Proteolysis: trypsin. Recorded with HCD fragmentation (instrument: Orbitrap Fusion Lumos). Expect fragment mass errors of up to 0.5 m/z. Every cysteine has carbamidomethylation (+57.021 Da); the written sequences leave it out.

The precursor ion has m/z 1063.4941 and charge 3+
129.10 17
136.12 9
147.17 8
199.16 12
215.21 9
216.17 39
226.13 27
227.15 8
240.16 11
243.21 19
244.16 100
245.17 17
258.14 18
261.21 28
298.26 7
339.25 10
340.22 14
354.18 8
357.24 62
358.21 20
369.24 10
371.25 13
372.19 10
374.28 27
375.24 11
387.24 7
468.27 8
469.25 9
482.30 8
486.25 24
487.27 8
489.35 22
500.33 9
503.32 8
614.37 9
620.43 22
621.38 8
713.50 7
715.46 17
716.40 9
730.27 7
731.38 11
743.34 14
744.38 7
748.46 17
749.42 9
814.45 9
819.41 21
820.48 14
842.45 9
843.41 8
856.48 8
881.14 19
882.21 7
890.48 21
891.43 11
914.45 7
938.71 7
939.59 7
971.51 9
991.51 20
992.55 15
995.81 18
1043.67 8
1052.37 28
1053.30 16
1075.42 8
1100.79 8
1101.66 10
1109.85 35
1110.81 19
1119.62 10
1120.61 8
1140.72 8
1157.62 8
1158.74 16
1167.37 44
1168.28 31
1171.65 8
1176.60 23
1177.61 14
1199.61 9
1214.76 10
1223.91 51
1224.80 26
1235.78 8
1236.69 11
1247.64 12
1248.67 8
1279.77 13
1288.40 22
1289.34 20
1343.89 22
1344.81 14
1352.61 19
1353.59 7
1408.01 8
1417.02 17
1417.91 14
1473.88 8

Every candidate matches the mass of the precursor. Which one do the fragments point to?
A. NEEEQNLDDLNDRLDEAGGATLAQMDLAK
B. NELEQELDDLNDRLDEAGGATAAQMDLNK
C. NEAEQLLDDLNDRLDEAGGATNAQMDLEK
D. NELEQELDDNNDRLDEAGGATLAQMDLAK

Option B. Matching b and y ions: 6 for A, 31 for B, 5 for C and 15 for D.

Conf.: 0.99
Marked peaks:
| m/z | ion |
|---|---|
| 147.17 | y1 |
| 261.21 | y2 |
| 374.28 | y3 |
| 489.35 | y4 |
| 620.43 | y5 |
| 748.46 | y6 |
| 819.41 | y7 |
| 890.48 | y8 |
| 991.51 | y9 |
| 1119.62 | y11 |
| 1176.60 | y12 |
| 1247.64 | y13 |
| 881.14 | y17^2 |
| 938.71 | y18^2 |
| 995.81 | y19^2 |
| 1052.37 | y20^2 |
| 1109.85 | y21^2 |
| 1167.37 | y22^2 |
| 1223.91 | y23^2 |
| 1288.40 | y24^2 |
| 1417.02 | y26^2 |
| 244.16 | b2 |
| 357.24 | b3 |
| 486.25 | b4 |
| 614.37 | b5 |
| 743.34 | b6 |
| 856.48 | b7 |
| 1199.61 | b10 |
| 129.10 | y1-H2O |
| 243.21 | y2-H2O |
| 731.38 | y6-NH3 |
| 1100.79 | y21-H2O^2 |
| 226.13 | b2-H2O |
| 339.25 | b3-H2O |
| 340.22 | b3-NH3 |
| 468.27 | b4-H2O |
| 469.25 | b4-NH3 |
| 216.17 | a2 |
| 1171.65 | a10 |
| 971.51 | b8 or b16^2 |
| 358.21 | b3 iso1 |
| 487.27 | b4 iso1 |
| 621.38 | y5 iso1 |
| 744.38 | b6 iso1 |
| 749.42 | y6 iso1 |
| 820.48 | y7 iso1 |
| 891.43 | y8 iso1 |
| 992.55 | y9 iso1 |
| 1120.61 | y11 iso1 |
| 1177.61 | y12 iso1 |
| 1248.67 | y13 iso1 |